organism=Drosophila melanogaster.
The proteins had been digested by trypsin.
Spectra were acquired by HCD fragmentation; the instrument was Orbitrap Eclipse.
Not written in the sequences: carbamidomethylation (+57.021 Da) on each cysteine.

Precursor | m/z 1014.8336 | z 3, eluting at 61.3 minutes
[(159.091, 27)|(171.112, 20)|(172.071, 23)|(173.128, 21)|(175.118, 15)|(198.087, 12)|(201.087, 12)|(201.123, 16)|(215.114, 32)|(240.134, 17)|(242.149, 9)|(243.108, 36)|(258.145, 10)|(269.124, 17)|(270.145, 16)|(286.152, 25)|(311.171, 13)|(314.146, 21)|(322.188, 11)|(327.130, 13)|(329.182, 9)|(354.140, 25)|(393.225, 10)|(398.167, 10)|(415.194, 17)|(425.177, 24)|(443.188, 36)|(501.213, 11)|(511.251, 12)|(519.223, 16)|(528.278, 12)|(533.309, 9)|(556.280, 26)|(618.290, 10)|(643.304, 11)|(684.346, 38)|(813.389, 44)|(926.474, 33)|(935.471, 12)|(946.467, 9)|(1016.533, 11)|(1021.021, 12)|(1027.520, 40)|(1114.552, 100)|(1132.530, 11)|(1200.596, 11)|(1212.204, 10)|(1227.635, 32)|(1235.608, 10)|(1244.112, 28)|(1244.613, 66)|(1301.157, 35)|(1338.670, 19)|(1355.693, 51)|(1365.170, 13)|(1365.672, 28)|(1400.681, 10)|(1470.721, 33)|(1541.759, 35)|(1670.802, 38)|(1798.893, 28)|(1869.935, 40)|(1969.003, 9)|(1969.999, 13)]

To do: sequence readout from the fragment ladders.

Precursor m/z 1014.8336, charge 3+, neutral mass 3041.479 Da.

y ions, from the C-terminus, starting at water plus a proton (19.018):
y1 175.118: +156.100 = R
y2 322.188: +147.070 = F
y3 393.225: +71.037 = A
y5 684.346: +291.121 = tentatively Q + Y, order unknown
y6 813.389: +129.043 = E
y7 926.474: +113.085 = L/I
y8 1027.520: +101.046 = T
y9 1114.552: +87.032 = S
y10 1227.635: +113.083 = L/I
y11 1355.693: +128.058 = Q
y12 1470.721: +115.028 = D
y13 1541.759: +71.038 = A
y14 1670.802: +129.043 = E
y15 1798.893: +128.091 = K
y16 1869.935: +71.042 = A
y17 1969.003: +99.068 = V
Taking the last y ion from MH+ leaves 1073.48 = a stretch that the mass alone does not identify

For the b series, read from the N-terminus and start from a proton (1.007):
b? 172.071: +171.064 = tentatively G + N, order unknown
b? 243.108: +71.037 = A
b? 314.146: +71.038 = A
b? 443.188: +129.042 = E
b? 643.304: +200.116 = tentatively L/I + S, or T + V, order unknown

b 643.304 plus y 1969.003 differs from the neutral mass plus two protons by 431.19 = a stretch that the mass alone does not identify

Partial sequence: (171.064 Da)AAE(200.116 Da)(431.19 Da)VAKEADQLSTLE(291.121 Da)AFR. I and L are not distinguished.

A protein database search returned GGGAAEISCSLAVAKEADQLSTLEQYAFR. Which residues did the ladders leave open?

171.064 = GGG (calculated 171.064)
200.116 = IS (calculated 200.116)
431.19 = C[Carbamidomethyl]SLA (calculated 431.184)
291.121 = QY (calculated 291.122)
Whole peptide: calculated 3041.476 Da, measured 3041.479.

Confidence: 99%
Fragment ions:
  175.118 y1
  322.188 y2
  393.225 y3
  684.346 y5
  813.389 y6
  926.474 y7
  1027.520 y8
  1114.552 y9
  1227.635 y10
  1355.693 y11
  1470.721 y12
  1541.759 y13
  1670.802 y14
  1798.893 y15
  1869.935 y16
  935.471 y16(2+)
  1969.003 y17
  1200.596 y21(2+)
  1365.170 y24(2+)
  172.071 b3
  243.108 b4
  314.146 b5
  443.188 b6
  643.304 b8
  1244.112 b25(2+)
  1338.670 y11-17
  425.177 b6-18
  215.114 a4
  286.152 a5
  415.194 a6
  171.112 internal-AV
  173.128 internal-IS-28
  201.087 internal-AE
  201.123 internal-IS
  240.134 internal-KE-18
  242.149 internal-QL
  258.145 internal-KE
  311.171 internal-AKE-18
  329.182 internal-AKE
  1244.613 b25(2+) M+1
  1365.672 y24(2+) M+1
  1969.999 y17 M+1